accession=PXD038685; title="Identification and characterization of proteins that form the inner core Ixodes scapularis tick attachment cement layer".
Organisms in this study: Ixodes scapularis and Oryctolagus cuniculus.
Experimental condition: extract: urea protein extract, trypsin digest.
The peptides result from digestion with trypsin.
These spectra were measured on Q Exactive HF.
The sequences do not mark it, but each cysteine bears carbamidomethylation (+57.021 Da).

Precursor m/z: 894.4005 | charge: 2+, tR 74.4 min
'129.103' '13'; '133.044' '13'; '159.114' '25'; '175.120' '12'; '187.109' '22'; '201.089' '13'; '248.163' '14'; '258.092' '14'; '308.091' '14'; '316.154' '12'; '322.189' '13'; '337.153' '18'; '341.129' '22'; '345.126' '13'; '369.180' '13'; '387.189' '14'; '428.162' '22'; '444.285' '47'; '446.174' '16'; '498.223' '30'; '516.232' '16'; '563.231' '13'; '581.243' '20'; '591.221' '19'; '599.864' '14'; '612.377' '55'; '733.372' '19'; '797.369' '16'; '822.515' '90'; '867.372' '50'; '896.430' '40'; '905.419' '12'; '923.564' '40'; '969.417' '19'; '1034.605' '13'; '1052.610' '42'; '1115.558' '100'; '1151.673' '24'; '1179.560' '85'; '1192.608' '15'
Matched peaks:
imm. C(cam) 133.044
y1 175.120
b3 345.126
b4-H2O 428.162
b4 446.174
y6-CH4SO 733.372
y6 797.369
y8-CH4SO 905.419
y8 969.417
y10-CH4SO 1115.558
y10 1179.560
Proposed sequence: SPCTYPIGDTCTLM[Oxidation]R [0.90]
PTMs: oxidation on M14
Chemical formula: C73H118N20O26S3
Calculated mass: 1786.7688 Da
Error: +9.8 ppm
Explained intensity: 31%
Cleavages seen: 6 of 14
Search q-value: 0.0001
Measured neutral mass: 1786.786 Da
Stretches of unproven order: S1-C3, P6-I7, G8-D9, T10-M14